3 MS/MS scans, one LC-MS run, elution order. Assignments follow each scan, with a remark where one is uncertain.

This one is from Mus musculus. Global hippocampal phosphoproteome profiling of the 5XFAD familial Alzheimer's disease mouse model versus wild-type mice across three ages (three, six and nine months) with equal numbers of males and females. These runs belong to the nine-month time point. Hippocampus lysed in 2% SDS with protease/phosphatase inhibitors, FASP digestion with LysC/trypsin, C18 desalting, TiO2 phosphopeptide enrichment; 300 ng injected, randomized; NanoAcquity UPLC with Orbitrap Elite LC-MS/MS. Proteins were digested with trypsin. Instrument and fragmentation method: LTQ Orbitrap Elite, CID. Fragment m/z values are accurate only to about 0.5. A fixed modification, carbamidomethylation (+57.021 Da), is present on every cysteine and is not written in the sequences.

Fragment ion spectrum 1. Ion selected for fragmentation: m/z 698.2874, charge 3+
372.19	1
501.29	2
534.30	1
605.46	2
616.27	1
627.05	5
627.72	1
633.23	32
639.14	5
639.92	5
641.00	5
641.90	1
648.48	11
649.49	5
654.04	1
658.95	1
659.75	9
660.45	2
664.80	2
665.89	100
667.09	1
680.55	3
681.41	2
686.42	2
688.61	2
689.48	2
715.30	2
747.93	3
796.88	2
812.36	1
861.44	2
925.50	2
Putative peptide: REGKEDEAS[+79.9663]T[+79.9663]DVDEKPK [90%]
Explained peaks:
372.19	1	?
501.29	2	?
534.30	1	?
605.46	2	?
616.27	1	?
627.05	5	?
627.72	1	?
633.23	32	?
639.14	5	?
639.92	5	?
641.00	5	?
641.90	1	?
648.48	11	?
649.49	5	?
654.04	1	?
658.95	1	?
659.75	9	?
660.45	2	?
664.80	2	?
665.89	100	precursor-H3PO4³⁺
667.09	1	?
680.55	3	?
681.41	2	?
686.42	2	?
688.61	2	?
689.48	2	?
715.30	2	?
747.93	3	b13-H3PO4²⁺
796.88	2	b13²⁺
812.36	1	?
861.44	2	?
925.50	2	?

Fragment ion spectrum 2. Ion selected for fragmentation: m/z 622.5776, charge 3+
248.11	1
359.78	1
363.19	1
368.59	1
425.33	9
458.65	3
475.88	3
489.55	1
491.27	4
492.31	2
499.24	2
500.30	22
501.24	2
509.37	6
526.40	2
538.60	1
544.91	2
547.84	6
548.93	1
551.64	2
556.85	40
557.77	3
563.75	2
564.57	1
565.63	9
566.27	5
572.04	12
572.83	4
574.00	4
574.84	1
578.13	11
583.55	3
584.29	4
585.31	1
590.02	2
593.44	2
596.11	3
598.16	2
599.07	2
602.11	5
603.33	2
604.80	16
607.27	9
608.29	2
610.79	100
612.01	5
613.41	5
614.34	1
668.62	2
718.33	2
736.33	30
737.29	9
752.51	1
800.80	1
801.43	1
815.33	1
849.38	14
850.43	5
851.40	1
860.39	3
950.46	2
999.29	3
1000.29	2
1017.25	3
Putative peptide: ESSES[+79.9663]TNTTIEDEDTK [40%]; alternatively ESS[+79.9663]ESTNTTIEDEDTK [30%]; alternatively ES[+79.9663]SESTNTTIEDEDTK [25%]
The doubt is over which residue is modified.
Explained peaks, taking the likeliest candidate:
248.11	1	?
359.78	1	?
363.19	1	?
368.59	1	?
425.33	9	y7²⁺
458.65	3	b8²⁺
475.88	3	y8²⁺
489.55	1	?
491.27	4	?
492.31	2	?
499.24	2	?
500.30	22	b9-H2O²⁺
501.24	2	?
509.37	6	b9²⁺
526.40	2	y9²⁺
538.60	1	?
544.91	2	?
547.84	6	?
548.93	1	?
551.64	2	?
556.85	40	b10-H2O²⁺
557.77	3	?
563.75	2	?
564.57	1	?
565.63	9	b10²⁺
566.27	5	?
572.04	12	a5
572.83	4	?
574.00	4	?
574.84	1	?
578.13	11	?
583.55	3	y10²⁺
584.29	4	?
585.31	1	?
590.02	2	?
593.44	2	?
596.11	3	?
598.16	2	?
599.07	2	?
602.11	5	?
603.33	2	?
604.80	16	?
607.27	9	y5
608.29	2	y5 isotope
610.79	100	?
612.01	5	?
613.41	5	?
614.34	1	?
668.62	2	?
718.33	2	y6-H2O
736.33	30	y6
737.29	9	y6 isotope
752.51	1	?
800.80	1	?
801.43	1	?
815.33	1	?
849.38	14	y7
850.43	5	y7 isotope
851.40	1	?
860.39	3	?
950.46	2	y8
999.29	3	b9-H2O
1000.29	2	b9-H2O isotope
1017.25	3	b9

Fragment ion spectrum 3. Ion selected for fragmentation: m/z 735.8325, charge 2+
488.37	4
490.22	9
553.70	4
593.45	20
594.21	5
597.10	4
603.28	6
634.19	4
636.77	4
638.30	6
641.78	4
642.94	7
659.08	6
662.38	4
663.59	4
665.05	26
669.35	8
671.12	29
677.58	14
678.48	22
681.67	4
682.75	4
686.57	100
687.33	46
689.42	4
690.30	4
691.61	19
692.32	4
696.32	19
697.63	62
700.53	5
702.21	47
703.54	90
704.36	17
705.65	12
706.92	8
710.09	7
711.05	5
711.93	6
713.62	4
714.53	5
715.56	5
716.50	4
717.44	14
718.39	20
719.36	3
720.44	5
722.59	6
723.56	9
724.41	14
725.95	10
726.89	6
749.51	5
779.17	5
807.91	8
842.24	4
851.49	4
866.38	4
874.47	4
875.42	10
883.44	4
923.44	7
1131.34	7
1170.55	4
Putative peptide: SVS[+79.9663]NEGLTLNNSR [80%]; alternatively S[+79.9663]VSNEGLTLNNSR [15%]
The doubt is over which residue is modified.
Explained peaks, taking the likeliest candidate:
488.37	4	?
490.22	9	y4
553.70	4	?
593.45	20	?
594.21	5	?
597.10	4	b5
603.28	6	y5
634.19	4	?
636.77	4	?
638.30	6	?
641.78	4	?
642.94	7	?
659.08	6	?
662.38	4	?
663.59	4	?
665.05	26	?
669.35	8	b7-H3PO4
671.12	29	?
677.58	14	?
678.48	22	?
681.67	4	?
682.75	4	?
686.57	100	precursor-H3PO4²⁺
687.33	46	?
689.42	4	?
690.30	4	?
691.61	19	?
692.32	4	?
696.32	19	?
697.63	62	?
700.53	5	?
702.21	47	?
703.54	90	?
704.36	17	?
705.65	12	?
706.92	8	?
710.09	7	?
711.05	5	?
711.93	6	?
713.62	4	?
714.53	5	?
715.56	5	?
716.50	4	?
717.44	14	?
718.39	20	?
719.36	3	?
720.44	5	?
722.59	6	?
723.56	9	?
724.41	14	?
725.95	10	?
726.89	6	?
749.51	5	?
779.17	5	?
807.91	8	?
842.24	4	?
851.49	4	?
866.38	4	?
874.47	4	y8
875.42	10	?
883.44	4	b9-H3PO4
923.44	7	?
1131.34	7	?
1170.55	4	?